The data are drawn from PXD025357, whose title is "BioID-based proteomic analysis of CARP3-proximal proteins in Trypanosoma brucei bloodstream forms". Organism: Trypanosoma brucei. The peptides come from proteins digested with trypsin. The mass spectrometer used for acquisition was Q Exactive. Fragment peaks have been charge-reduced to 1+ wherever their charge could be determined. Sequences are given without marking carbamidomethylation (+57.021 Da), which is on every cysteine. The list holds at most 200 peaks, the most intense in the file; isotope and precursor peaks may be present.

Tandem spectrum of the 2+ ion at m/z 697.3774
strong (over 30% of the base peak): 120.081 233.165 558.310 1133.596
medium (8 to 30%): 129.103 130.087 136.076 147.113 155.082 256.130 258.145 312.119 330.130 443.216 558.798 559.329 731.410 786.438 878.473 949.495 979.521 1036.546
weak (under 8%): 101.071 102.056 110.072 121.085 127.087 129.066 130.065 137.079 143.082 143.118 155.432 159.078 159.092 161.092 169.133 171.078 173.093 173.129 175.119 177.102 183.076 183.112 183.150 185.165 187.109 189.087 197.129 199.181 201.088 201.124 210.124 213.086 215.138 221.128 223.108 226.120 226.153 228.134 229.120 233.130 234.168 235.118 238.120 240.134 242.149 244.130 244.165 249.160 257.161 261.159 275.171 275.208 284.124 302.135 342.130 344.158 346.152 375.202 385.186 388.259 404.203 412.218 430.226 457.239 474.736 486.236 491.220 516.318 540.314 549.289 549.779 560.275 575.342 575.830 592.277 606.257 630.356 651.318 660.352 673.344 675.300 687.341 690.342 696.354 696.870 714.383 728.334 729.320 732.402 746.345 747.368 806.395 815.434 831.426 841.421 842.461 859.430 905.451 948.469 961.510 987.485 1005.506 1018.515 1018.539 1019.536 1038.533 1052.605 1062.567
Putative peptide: FIPGTFTNQIQK, 99%
Modified residues: none
Molecular formula: C65H100N16O18
Bond coverage: 10 of 11
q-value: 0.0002
Measured neutral mass: 1392.740 Da
Order taken from the database: F1-I2
Annotation: imm. Q = 101.071; imm. F = 120.081; imm. F isotope = 121.085; PG-CO internal = 127.087; y1-H2O = 129.103; y1-NH3 = 130.087; y1 = 147.113; PG internal = 155.082; GT internal = 159.078; a2 = 233.165; a2 isotope = 234.168; PGT-H2O internal = 238.120; QI internal = 242.149; PGT internal = 256.130; y2-H2O = 257.161; y2-NH3 = 258.145; b2 = 261.159; y2 = 275.171; TNQ internal = 344.158; y3 = 388.259; TNQI internal = 457.239; y4 = 516.318; y5 = 630.356; y6-NH3 = 714.383; y6 = 731.410; y7 = 878.473; y8-H2O = 961.510; y8 = 979.521; y9-H2O = 1018.539; y9 = 1036.546; y10 = 1133.596